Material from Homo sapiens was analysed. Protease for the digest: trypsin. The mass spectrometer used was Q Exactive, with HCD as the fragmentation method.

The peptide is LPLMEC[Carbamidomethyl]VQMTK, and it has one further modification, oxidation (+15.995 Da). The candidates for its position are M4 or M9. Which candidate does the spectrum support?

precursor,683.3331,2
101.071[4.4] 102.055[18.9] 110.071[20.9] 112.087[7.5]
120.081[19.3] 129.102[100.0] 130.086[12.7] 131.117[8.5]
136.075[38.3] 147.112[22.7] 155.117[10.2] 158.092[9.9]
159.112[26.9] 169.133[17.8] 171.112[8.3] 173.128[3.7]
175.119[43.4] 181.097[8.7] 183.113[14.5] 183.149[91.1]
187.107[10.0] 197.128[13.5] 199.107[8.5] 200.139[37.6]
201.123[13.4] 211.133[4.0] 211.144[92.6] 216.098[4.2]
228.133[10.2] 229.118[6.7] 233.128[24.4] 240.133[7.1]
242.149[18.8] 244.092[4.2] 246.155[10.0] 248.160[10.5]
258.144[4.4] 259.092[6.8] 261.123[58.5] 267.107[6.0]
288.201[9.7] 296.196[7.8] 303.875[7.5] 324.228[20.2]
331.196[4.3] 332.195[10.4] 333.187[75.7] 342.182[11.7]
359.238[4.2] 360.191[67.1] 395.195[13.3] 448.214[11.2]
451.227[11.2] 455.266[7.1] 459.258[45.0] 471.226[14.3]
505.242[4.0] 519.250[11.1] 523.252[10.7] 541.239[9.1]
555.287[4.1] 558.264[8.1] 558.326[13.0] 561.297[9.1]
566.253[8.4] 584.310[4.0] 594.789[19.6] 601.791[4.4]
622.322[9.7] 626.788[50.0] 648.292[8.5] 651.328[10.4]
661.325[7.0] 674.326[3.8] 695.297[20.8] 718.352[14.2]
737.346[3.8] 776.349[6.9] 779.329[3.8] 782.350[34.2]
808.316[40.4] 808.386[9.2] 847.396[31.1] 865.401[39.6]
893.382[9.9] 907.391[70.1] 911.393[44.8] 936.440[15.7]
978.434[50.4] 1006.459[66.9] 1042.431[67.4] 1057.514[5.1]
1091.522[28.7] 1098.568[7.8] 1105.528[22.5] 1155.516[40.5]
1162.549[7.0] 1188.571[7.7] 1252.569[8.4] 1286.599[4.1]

The modification is placed on M9, which gives LPLMEC[Carbamidomethyl]VQM[Oxidation]TK. Judged by y3 at 395.195, y6 at 782.350 and y7 at 911.393, the fit is to M9 and not to M4.

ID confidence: almost certain, 99%
Assigned peaks: 129.10 is y1-H2O, 211.14 is b2, 183.15 is a2, 1042.43 is y8, 978.43 is y8-CH4SO, 626.79 is y10²⁺, 459.26 is y4-CH4SO, 911.39 is y7, 1155.52 is y9, 782.35 is y6, 847.40 is y7-CH4SO, 1091.52 is y9-CH4SO, 147.11 is y1, 324.23 is b3, 594.79 is y10-CH4SO²⁺, 102.06 is imm(E), 471.23 is int(PLME), 718.35 is y6-CH4SO, 395.20 is y3, 558.33 is y5-CH4SO, 130.09 is y1-NH3, 342.18 is int(PLM), 523.25 is y4, 248.16 is y2, 651.33 is precursor-CH4SO²⁺, 893.38 is y7-H2O, 622.32 is y5, 1252.57 is y10, 1188.57 is y10-CH4SO, 455.27 is b4, 101.07 is imm(Q), 331.20 is y3-CH4SO, 505.24 is y4-H2O, 584.31 is b5, 674.33 is precursor-H2O²⁺